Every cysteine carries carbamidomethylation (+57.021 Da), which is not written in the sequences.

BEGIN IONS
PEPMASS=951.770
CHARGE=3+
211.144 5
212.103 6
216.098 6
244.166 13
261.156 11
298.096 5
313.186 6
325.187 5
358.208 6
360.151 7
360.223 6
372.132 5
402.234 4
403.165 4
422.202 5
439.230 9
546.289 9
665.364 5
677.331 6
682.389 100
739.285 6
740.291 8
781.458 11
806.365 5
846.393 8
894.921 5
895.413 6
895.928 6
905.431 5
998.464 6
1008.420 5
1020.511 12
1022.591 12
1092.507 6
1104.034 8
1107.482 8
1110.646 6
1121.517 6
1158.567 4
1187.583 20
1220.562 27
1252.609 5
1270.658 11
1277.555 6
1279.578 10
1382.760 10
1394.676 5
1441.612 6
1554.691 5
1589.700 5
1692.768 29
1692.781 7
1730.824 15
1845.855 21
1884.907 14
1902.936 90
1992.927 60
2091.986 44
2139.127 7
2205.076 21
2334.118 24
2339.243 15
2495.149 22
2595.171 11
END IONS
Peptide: GSNTCELVFDNCRIPAENVMGEVNK 99%
PTMs: only the fixed ones; Calculated monoisotopic mass: 2852.2891 Da; Backbone bonds with an ion: 13 of 24
Ion assignments: y2 = 261.16 | y3 = 360.22 | y5 = 546.29 | y6 = 677.33 | y11 = 1187.58 | y15 = 1730.82 | y16 = 1845.86 | y17 = 1992.93 | y18 = 2091.99 | y19 = 2205.08 | y20 = 2334.12 | y22 = 2595.17 | b4 = 360.15 | y20-H2O++ = 1158.57 | internal CEL = 403.17

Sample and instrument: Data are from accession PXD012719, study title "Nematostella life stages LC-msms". The biological source of the sample is Nematostella vectensis. Protein cleavage by trypsin. Spectra from Q Exactive. These are deconvoluted peaks, so an ion of higher charge, the precursor included, can appear at its 1+ m/z.